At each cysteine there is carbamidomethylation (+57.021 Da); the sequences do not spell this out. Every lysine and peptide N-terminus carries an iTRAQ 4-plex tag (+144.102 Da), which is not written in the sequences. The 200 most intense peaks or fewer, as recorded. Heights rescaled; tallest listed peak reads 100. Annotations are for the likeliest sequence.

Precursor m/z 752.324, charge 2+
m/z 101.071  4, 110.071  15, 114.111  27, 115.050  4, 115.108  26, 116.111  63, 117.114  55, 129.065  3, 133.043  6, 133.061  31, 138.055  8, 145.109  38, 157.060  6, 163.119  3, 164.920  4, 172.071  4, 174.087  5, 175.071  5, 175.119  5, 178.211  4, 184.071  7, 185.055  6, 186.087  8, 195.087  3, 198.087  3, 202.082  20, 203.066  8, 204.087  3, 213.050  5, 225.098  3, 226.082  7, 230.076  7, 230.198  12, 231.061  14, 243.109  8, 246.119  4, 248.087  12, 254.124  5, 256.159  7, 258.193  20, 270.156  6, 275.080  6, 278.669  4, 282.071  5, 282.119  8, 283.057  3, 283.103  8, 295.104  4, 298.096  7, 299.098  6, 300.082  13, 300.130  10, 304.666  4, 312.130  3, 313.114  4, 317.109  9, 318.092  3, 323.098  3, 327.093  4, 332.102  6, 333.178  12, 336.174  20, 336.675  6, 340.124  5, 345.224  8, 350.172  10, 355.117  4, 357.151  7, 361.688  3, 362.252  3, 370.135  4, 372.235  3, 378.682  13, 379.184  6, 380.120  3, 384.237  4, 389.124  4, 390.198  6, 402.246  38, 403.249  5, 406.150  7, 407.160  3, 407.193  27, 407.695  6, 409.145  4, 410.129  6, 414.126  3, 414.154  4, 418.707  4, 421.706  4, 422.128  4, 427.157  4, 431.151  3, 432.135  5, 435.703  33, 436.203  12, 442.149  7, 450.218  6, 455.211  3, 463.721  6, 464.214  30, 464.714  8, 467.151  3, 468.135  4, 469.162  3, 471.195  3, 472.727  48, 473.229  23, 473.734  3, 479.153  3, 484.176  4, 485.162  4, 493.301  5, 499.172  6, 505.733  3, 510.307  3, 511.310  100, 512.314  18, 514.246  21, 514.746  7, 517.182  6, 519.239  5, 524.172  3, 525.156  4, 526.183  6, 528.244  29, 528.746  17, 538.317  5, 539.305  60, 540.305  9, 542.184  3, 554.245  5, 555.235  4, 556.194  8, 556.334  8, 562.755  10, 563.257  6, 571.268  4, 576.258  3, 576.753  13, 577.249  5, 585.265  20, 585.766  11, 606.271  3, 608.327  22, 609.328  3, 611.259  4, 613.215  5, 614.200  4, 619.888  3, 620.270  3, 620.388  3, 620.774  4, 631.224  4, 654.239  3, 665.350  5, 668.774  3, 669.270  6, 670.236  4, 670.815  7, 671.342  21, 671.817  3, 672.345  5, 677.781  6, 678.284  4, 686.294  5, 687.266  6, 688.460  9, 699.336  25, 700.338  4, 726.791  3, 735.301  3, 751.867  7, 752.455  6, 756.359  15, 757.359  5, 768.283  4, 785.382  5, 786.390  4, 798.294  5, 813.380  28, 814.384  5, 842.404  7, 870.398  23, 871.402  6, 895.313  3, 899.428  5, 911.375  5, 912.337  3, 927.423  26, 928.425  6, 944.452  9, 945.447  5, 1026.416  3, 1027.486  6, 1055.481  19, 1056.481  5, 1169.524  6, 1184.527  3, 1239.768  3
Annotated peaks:
133.06  y1
248.09  y2
258.19  b1
345.22  b2
402.25  b3
539.31  b4
699.34  b5
756.36  b6
813.38  b7
407.19  b7++
870.40  b8
435.70  b8++
927.42  b9
464.21  b9++
1055.48  b10
528.24  b10++
1169.52  b11
585.27  b11++
686.29  b13++
115.05  y1-H2O
230.08  y2-H2O
231.06  y2-NH3
317.11  y3-H2O
318.09  y3-NH3
431.15  y4-H2O
432.14  y4-NH3
384.24  b3-H2O
455.21  b9-H2O++
519.24  b10-H2O++
576.26  b11-H2O++
576.75  b11-NH3++
620.27  b12-NH3++
677.78  b13-NH3++
230.20  a1
511.31  a4
671.34  a5
785.38  a7
842.40  a8
899.43  a9
1027.49  a10
172.07  int GGG
174.09  int NS-CO
175.07  int SD-CO
184.07  int NS-H2O
185.06  int SD-H2O
186.09  int GQ
195.09  int GH
202.08  int NS
203.07  int SD
243.11  int QN
275.08  int CGG
282.12  int SGH
298.10  int HC
300.13  int GQN
332.10  int CGGG
355.12  int GHC
357.15  int GGQN
442.15  int SGHC
101.07  immonium Q
110.07  immonium H
133.04  immonium C(cam)
145.11  cleaved tag
114.11  reporter
115.11  reporter
116.11  reporter
117.11  reporter
403.25  b3 iso1
407.70  b7++ iso1
436.20  b8++ iso1
464.71  b9++ iso1
512.31  a4 iso1
528.75  b10++ iso1
540.31  b4 iso1
585.77  b11++ iso1
620.77  b12-NH3++ iso1
672.35  a5 iso1
678.28  b13-NH3++ iso1
700.34  b5 iso1
757.36  b6 iso1
786.39  a7 iso1
814.38  b7 iso1
871.40  b8 iso1
928.43  b9 iso1
1056.48  b10 iso1
Best match: ISGHCGGGGQNSDN
Confidence: 0.99
Next best: none
Modifications: only the fixed ones; Intensity explained: 64%; Backbone bonds with an ion: 13 of 13; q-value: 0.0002; Species: Mus musculus

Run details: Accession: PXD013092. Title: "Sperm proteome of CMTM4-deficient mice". Sample organism: Mus musculus. Recorded for this sample: material: sperm; itraq mix: Cmtm4 knockout and wild type. Proteins were subjected to digestion with trypsin. MS instrument: Q Exactive.